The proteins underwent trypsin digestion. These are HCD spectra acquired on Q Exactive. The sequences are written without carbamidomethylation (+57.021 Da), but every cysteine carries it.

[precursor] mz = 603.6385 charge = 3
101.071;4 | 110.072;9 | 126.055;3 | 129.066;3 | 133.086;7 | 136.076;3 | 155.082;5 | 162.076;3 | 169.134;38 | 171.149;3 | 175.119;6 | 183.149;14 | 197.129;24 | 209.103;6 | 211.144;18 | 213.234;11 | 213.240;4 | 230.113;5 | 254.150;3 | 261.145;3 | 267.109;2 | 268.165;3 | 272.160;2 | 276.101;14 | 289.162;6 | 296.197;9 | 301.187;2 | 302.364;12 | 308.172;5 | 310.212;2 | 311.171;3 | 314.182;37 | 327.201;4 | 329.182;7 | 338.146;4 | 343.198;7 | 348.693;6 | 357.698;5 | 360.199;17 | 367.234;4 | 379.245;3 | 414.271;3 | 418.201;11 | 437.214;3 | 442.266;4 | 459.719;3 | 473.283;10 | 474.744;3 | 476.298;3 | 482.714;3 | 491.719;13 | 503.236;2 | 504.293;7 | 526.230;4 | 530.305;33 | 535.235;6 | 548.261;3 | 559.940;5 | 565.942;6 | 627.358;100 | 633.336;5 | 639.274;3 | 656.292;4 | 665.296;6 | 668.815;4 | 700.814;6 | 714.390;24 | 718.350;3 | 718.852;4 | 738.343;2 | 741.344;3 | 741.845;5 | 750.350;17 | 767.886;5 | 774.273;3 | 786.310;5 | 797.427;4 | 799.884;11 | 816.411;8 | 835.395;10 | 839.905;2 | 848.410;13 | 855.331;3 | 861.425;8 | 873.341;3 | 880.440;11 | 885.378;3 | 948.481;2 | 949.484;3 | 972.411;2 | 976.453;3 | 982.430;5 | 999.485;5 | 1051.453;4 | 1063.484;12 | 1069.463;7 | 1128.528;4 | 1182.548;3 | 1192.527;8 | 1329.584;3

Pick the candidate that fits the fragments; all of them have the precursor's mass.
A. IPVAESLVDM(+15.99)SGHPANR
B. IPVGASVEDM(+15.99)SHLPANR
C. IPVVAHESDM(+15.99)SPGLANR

Chosen: C (IPVVAHESDM(+15.99)SPGLANR). Matches (b and y ions) = 8 for A, 9 for B and 26 for C.

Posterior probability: 99%
Peak assignments: 627.358 y6, 169.134 int(PV-CO), 314.182 y6++, 530.305 y5, 197.129 int(PV), 714.390 y7, 211.144 b2, 360.199 y3, 750.350 y14++, 183.149 a2, 848.410 y16++, 1063.484 y10, 799.884 y15++, 473.283 y4, 296.197 int(PVV), 110.072 immonium H, 1192.527 y11, 816.411 y16-CH4SO++, 861.425 y8, 504.293 int(PVVAH), 209.103 int(AH), 175.119 y1, 289.162 y2, 565.942 y16+++, 665.296 y12++, 348.693 y7-H2O++, 700.814 y13++, 308.172 int(VAH), 633.336 int(PVVAHE), 999.485 y10-CH4SO, 767.886 y15-CH4SO++, 155.082 int(PG), 741.845 y14-H2O++ isotope, 357.698 y7++, 718.852 y14-CH4SO++ isotope, 367.234 int(PVVA), 656.292 y12-H2O++, 668.815 b13++, 1128.528 y11-CH4SO, 797.427 y8-CH4SO, 338.146 int(AHE), 474.744 b9++, 268.165 int(PGL), 1329.584 y12, 437.214 int(VAHE), 976.453 y9, 741.344 y14-H2O++, 949.484 b9 isotope, 718.350 y14-CH4SO++, 548.261 b10++, 1182.548 b11, 310.212 b3, 267.109 int(HE), 948.481 b9